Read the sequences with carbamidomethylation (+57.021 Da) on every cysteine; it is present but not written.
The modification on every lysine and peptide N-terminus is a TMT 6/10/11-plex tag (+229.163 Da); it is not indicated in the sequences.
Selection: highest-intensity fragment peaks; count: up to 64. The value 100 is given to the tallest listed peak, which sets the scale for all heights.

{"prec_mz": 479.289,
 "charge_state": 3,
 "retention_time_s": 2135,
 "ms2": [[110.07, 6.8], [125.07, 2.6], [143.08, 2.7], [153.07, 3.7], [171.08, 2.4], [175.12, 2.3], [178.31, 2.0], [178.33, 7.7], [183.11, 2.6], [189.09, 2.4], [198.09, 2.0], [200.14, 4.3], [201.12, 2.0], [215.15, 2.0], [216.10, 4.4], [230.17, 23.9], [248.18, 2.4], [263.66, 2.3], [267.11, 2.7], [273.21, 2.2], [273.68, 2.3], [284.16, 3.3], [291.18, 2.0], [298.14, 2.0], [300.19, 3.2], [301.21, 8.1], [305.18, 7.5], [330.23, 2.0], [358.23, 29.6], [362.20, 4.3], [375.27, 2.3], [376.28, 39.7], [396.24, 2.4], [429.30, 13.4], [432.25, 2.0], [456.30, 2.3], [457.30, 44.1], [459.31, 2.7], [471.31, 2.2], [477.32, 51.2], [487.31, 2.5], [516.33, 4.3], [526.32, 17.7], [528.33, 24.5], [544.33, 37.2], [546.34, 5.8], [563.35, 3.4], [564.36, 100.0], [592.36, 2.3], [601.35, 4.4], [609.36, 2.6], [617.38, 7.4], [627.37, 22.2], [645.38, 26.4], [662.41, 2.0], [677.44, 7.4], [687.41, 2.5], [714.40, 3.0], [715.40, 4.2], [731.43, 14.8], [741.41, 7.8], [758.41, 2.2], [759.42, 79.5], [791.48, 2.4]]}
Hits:
1. AGVSTNISTK, almost certain, 99%
Modifications: only the fixed ones
Elemental formula: C56[13C]8H112N14[15N]2O20
Monoisotopic mass: 1434.8448 Da
Explained intensity: 82%
Cleavages seen: 9 of 9
Fragment matches:
y3: 564.36
b6: 759.42
y2: 477.32
b3: 457.30
y1: 376.28
b4: 544.33
b2: 358.23
b5: 645.38
cleaved tag: 230.17
b5-18: 627.37
b4-18: 526.32
a6: 731.43
a3: 429.30
b1: 301.21
b6-18: 741.41
y4: 677.44
a5: 617.38
y3-18: 546.34
int. TN: 216.10
a4: 516.33
y2-18: 459.31
int. IS-18: 183.11
y5: 791.48
int. ST: 189.09
int. ST-18: 171.08
y3-18(2+): 273.68
a1: 273.21
int. TN-18: 198.09
int. IS: 201.12
a2: 330.23

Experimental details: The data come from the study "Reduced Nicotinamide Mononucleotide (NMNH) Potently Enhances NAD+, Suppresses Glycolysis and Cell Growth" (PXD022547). Sample from Homo sapiens. The sample: material: cultured cells. Proteins were cut into peptides with trypsin. Fragment spectra were generated by HCD and measured on Orbitrap Fusion Lumos.